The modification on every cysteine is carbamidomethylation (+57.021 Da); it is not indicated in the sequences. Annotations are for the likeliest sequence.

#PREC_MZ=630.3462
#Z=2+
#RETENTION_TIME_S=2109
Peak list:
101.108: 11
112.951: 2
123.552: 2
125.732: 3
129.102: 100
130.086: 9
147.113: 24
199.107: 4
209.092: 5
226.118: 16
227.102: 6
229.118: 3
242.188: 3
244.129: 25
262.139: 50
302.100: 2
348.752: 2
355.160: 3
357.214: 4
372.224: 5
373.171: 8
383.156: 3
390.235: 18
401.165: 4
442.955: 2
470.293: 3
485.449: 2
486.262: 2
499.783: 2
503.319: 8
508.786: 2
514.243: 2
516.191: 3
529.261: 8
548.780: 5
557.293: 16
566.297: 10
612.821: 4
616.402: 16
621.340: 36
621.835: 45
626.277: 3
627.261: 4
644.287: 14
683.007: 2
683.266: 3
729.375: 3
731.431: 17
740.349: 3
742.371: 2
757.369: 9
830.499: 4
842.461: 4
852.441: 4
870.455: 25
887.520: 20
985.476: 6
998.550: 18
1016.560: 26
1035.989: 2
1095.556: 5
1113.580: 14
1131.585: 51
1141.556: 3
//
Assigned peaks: 101.108 -> a1, 129.102 -> y1-H2O, 130.086 -> y1-NH3, 147.113 -> y1, 226.118 -> b2-H2O, 227.102 -> b2-NH3, 229.118 -> int(DL), 242.188 -> int(LK), 244.129 -> b2, 262.139 -> y2, 302.100 -> int(DEG), 355.160 -> b3-H2O, 357.214 -> y6-H2O²⁺, 372.224 -> y3-H2O, 373.171 -> b3, 390.235 -> y3, 401.165 -> int(DEGV), 470.293 -> int(DLLK), 499.783 -> b9²⁺, 503.319 -> y4, 508.786 -> y9²⁺, 529.261 -> b5, 548.780 -> b10-NH3²⁺, 557.293 -> b10²⁺, 566.297 -> y10²⁺, 616.402 -> y5, 621.340 -> precursor-H2O²⁺, 621.835 -> precursor-NH3²⁺, 626.277 -> b6-H2O, 627.261 -> b6-NH3, 644.287 -> b6, 729.375 -> a7, 731.431 -> y6, 740.349 -> b7-NH3, 757.369 -> b7, 830.499 -> y7, 842.461 -> a8, 852.441 -> b8-H2O, 870.455 -> b8, 887.520 -> y8, 998.550 -> b9, 1016.560 -> y9, 1113.580 -> b10, 1131.585 -> y10
Top hit: KDEGVDLLKDK, probability 99%
Modifications: none | Calculated mass: 1258.6769 Da | Cleavages seen: 10 of 10 | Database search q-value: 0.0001 | Measured neutral mass: 1258.678 Da | Order taken from the database: none

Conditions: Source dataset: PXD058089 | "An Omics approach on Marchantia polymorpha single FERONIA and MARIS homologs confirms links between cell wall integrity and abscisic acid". The origin of the sample is Marchantia polymorpha. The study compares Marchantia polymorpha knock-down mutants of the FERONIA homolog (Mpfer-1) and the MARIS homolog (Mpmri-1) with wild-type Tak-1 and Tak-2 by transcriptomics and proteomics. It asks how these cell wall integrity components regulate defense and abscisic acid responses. Recorded for this sample: run type: fraction series; material: thallus with rhizoids; pooled conditions: Tak-1, Tak-2, Mpfer-1, Mpmri-1; extract: strong cation exchange fractionation; fraction: SCX fraction 7. Protease used: trypsin. Data were collected with HCD fragmentation on Q Exactive Plus.